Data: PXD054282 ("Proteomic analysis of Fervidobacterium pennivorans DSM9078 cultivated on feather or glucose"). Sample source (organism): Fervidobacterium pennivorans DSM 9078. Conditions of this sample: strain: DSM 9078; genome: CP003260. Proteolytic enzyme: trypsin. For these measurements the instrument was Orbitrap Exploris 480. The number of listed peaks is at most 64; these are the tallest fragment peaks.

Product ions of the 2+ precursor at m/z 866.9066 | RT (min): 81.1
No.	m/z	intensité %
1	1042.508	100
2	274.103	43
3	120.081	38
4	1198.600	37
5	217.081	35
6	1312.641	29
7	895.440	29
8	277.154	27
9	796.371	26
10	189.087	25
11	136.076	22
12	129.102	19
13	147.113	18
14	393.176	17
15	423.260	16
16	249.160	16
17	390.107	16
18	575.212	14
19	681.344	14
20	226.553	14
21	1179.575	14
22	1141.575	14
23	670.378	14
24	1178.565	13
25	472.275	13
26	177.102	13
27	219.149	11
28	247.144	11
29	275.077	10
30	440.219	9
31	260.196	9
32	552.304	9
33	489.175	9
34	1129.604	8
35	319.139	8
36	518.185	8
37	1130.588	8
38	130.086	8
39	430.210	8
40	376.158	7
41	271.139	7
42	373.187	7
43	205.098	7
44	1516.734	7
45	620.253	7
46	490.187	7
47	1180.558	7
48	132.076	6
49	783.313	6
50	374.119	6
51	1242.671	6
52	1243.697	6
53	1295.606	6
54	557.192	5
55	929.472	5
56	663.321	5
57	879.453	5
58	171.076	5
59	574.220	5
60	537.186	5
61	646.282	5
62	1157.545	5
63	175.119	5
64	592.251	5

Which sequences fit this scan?
1. SEGFNGVFVDEEYLK (secure, 99%)

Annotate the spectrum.
120.081 is immonium F; 129.102 is y1-H2O; 130.086 is y1-NH3; 136.076 is immonium Y; 147.113 is y1; 177.102 is int(GF-CO); 189.087 is a2; 205.098 is int(GF); 217.081 is b2; 219.149 is int(VF-CO); 247.144 is int(VF); 249.160 is int(YL-CO); 260.196 is y2; 271.139 is int(NGV); 274.103 is b3; 277.154 is int(YL); 319.139 is int(GFN); 374.119 is int(DEE); 423.260 is y3; 518.185 is b5-NH3; 537.186 is int(DEEY); 552.304 is y4; 574.220 is b6-H2O; 575.212 is b6-NH3; 681.344 is y5; 796.371 is y6; 895.440 is y7; 1042.508 is y8; 1141.575 is y9; 1198.600 is y10; 1295.606 is y11-NH3; 1312.641 is y11; 1516.734 is y13

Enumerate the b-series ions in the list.
b2 and b3.

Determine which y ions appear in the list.
y1, y2, y3, y4, y5, y6, y7, y8, y9, y10, y11 and y13.

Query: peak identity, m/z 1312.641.
That peak, m/z 1312.641, is y11: the last 11 residues (NGVFVDEEYLK), charge 1+.